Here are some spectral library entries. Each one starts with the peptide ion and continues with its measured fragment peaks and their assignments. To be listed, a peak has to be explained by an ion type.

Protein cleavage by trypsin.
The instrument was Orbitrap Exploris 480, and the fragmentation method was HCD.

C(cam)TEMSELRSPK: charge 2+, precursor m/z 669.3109
	[102.055, 533] imm(E)
	[129.102, 733] y(1)-H2O
	[133.043, 377] a(1)
	[147.113, 95] y(1)
	[217.083, 154] int(SE)
	[226.154, 71] y(2)-H2O
	[231.096, 105] int(TE)
	[234.090, 496] a(2)
	[244.074, 247] b(2)-H2O
	[244.165, 302] y(2)
	[262.085, 589] b(2)
	[331.197, 188] y(3)
	[373.117, 386] b(3)-H2O
	[391.128, 709] b(3)
	[474.251, 82] y(8) 2+
	[487.299, 186] y(4)
	[522.165, 118] b(4)
	[529.768, 83] y(9)-H2O 2+
	[538.775, 213] y(9) 2+
	[547.733, 71] b(9) 2+
	[589.297, 253] y(10) 2+
	[600.383, 338] y(5)
	[660.308, 768] precursor-H2O 2+
	[660.803, 971] precursor-NH3 2+
	[729.429, 272] y(6)
	[816.458, 1000] y(7)
	[930.470, 72] y(8)-NH3
	[947.497, 946] y(8)
	[1007.427, 186] b(8)
	[1058.532, 125] y(9)-H2O
	[1076.539, 964] y(9)
	[1094.462, 256] b(9)
	[1177.592, 149] y(10)
Confidence: 99%